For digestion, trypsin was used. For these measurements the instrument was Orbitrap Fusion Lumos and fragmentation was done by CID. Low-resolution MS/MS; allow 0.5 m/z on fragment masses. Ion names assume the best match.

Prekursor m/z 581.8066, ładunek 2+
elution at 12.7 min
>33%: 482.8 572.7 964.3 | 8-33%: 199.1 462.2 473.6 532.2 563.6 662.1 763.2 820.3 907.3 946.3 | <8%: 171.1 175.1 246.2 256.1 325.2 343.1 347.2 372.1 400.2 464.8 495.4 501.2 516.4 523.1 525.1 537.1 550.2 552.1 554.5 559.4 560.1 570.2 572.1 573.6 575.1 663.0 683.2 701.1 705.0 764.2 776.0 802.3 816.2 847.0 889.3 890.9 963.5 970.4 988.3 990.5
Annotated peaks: 171.1 = a2, 199.1 = b2, 246.2 = y2, 256.1 = b3, 343.1 = b4, 347.2 = y3, 400.2 = b5, 462.2 = y4, 473.6 = y10-H2O(2+), 482.8 = y10(2+), 501.2 = b6, 532.2 = y11(2+), 560.1 = a7, 570.2 = b7-H2O, 572.7 = precursor-H2O(2+), 575.1 = y5, 662.1 = y6, 663.0 = y6 13C, 683.2 = b8-H2O, 701.1 = b8, 763.2 = y7, 764.2 = y7 13C, 802.3 = y8-H2O, 816.2 = b9, 820.3 = y8, 907.3 = y9, 946.3 = y10-H2O, 964.3 = y10, 970.4 = b11-H2O, 988.3 = b11
Top candidate: VVGSGTSLDTAR
ID confidence: 0.99
Formula: C47H83N15O19
Precursor error: -0.3 ppm
Precursor neutral mass: 1161.599 Da
Residues the ladder does not order: none